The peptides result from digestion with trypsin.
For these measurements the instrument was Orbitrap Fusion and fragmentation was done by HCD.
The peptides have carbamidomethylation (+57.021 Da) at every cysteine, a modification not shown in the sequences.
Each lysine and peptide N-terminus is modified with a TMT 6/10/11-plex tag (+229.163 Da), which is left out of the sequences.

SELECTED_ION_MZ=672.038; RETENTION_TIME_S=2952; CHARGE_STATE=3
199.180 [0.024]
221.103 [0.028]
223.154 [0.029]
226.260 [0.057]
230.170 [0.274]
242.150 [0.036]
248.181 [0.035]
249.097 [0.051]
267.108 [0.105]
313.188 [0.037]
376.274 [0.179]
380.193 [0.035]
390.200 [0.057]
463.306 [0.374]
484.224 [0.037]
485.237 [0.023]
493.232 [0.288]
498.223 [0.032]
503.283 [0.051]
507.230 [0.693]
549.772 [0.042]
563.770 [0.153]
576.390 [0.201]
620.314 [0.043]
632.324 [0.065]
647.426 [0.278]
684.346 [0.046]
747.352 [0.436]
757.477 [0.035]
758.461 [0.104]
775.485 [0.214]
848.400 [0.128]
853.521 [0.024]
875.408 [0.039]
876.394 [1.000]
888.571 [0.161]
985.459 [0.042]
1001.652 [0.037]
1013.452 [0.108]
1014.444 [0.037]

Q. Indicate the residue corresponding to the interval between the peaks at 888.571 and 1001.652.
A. The peaks are 113.081 apart, matching leucine or isoleucine (L/I) with residue mass 113.084.

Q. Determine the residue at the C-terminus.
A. Lysine, i.e. K.

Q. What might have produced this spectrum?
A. {"CLEDEHLLQAISK": "high, 99%"}

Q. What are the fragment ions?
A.
* 876.39 = b5+
* 507.23 = b6++
* 747.35 = b4+
* 463.31 = y2+
* 647.43 = y4+
* 230.17 = cleaved tag
* 775.49 = y5+
* 576.39 = y3+
* 376.27 = y1+
* 888.57 = y6+
* 563.77 = b7++
* 848.40 = a5+
* 1013.45 = b6+
* 267.11 = int(EH)
* 758.46 = y5-NH3+
* 632.32 = b3+
* 390.20 = b1+
* 249.10 = int(EH-H2O)
* 503.28 = b2+
* 684.35 = b9++
* 620.31 = b8++
* 985.46 = a6+
* 313.19 = int(LQA)
* 1001.65 = y7+
* 242.15 = int(LQ)
* 757.48 = y5-H2O+
* 380.19 = int(EHL)
* 498.22 = b6-H2O++
* 223.15 = y2-H2O++

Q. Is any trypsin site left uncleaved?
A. No missed cleavages.